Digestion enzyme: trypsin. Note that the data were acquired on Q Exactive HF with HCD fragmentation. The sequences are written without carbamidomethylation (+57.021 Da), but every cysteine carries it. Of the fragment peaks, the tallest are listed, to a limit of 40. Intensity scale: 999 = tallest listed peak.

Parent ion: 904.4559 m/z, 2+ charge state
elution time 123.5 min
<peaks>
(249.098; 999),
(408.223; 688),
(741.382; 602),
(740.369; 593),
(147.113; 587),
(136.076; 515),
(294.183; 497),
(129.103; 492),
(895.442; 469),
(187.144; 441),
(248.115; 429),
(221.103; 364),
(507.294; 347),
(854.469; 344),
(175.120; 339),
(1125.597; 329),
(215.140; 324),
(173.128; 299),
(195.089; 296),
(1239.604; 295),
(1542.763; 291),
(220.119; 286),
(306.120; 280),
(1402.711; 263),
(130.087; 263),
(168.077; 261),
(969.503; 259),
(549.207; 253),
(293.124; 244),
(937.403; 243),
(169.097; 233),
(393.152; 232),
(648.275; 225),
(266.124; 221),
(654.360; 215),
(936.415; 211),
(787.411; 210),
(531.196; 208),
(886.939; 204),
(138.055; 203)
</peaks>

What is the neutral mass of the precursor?
Applying (m/z − 1.00728) × 2 yields 1806.897 Da.

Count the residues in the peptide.
It contains 17 residues.

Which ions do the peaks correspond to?
249.098 -> b2-NH3, 408.223 -> y3, 741.382 -> y6, 147.113 -> y1, 294.183 -> y2, 129.103 -> y1-H2O, 895.442 -> p-H2O²⁺, 248.115 -> b2-H2O, 507.294 -> y4, 854.469 -> y7, 1125.597 -> y10, 195.089 -> int. HG, 1542.763 -> y15, 306.120 -> b3-NH3, 130.087 -> y1-NH3, 969.503 -> y8, 937.403 -> b10-NH3, 393.152 -> b4-NH3, 266.124 -> b2, 654.360 -> y5, 936.415 -> b10-H2O

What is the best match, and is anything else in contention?
QHGSSSVGVDISFVNFK
Estimated confidence: 99%
Not ruled out: none

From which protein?
Glucosidase II subunit alpha (aagr-3, Q20239, Caenorhabditis elegans), residues 210 to 226.

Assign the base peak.
The ion observed at m/z 249.098 is b2-NH3. It represents the first 2 residues (QH), charge 1+ after loss of ammonia.

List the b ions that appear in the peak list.
b2.